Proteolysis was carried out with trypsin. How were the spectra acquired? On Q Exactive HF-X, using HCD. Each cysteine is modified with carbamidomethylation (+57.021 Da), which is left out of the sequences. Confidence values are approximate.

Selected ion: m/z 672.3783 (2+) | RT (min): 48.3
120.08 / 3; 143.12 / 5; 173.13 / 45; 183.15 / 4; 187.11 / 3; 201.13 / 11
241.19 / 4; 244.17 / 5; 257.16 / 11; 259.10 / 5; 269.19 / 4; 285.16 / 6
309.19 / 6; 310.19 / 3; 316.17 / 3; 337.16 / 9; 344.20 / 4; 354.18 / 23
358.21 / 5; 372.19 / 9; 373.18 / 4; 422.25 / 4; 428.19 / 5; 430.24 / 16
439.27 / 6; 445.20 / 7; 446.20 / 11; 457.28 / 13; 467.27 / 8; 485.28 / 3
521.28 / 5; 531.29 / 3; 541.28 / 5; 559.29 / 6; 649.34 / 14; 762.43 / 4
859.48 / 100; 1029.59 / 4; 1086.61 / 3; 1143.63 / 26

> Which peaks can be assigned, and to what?
- a2, 173.13
- b2, 201.13
- y2, 244.17
- internal-IGGG, 285.16
- a5, 344.20
- b5-18, 354.18
- y4, 358.21
- b5, 372.19
- y9^2+, 430.24
- a6, 457.28
- b6-18, 467.27
- b6, 485.28
- y5, 521.28
- y7, 649.34
- y8, 762.43
- y9, 859.48
- y11, 1029.59
- y12, 1086.61
- y13, 1143.63

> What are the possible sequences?
SIGGGLPIGAYGGPK (0.99)

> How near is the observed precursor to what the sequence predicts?
Using the theoretical m/z of 672.3695, one obtains an error of +13.0 ppm.

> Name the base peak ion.
m/z 859.48, ion y9, the last 9 residues (PIGAYGGPK), charge 1+.

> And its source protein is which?
Glutamate-1-semialdehyde 2,1-aminomutase (hemL, A0AAW9JTK6, Carnobacterium maltaromaticum), residues 270 to 284.

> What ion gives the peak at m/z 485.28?
m/z 485.28 is labelled b6, which refers to the first 6 residues (SIGGGL), charge 1+.